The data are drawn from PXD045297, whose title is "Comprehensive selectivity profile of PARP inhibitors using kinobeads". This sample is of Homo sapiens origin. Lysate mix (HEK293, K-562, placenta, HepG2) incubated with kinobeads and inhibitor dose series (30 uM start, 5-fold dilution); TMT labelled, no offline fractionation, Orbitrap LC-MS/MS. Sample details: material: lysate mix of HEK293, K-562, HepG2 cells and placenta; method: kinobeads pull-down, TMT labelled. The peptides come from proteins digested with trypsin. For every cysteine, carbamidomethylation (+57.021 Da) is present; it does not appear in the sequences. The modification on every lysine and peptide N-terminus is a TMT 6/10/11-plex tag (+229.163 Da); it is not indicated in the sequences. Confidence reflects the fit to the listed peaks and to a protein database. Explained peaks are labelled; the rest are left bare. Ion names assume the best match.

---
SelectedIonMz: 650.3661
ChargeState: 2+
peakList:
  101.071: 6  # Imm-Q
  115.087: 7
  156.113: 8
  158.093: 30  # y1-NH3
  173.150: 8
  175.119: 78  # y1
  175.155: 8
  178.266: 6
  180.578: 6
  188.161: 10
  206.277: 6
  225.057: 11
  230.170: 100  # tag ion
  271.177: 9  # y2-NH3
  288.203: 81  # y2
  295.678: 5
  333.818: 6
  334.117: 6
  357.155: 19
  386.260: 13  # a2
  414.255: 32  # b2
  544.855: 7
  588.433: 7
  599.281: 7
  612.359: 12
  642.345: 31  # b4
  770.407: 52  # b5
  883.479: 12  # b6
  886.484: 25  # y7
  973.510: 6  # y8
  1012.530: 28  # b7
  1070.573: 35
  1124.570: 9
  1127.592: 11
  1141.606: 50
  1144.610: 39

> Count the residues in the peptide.
Length: 9 residues.

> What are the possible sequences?
PSPMQLELR
Estimated probability: 99%

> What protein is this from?
Pyridoxal kinase (PDXK, O00764), residues 284 to 292.

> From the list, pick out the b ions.
b2, b4, b5, b6 and b7.

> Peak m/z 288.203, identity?
What appears at m/z 288.203 is y2, namely the last 2 residues (LR), charge 1+.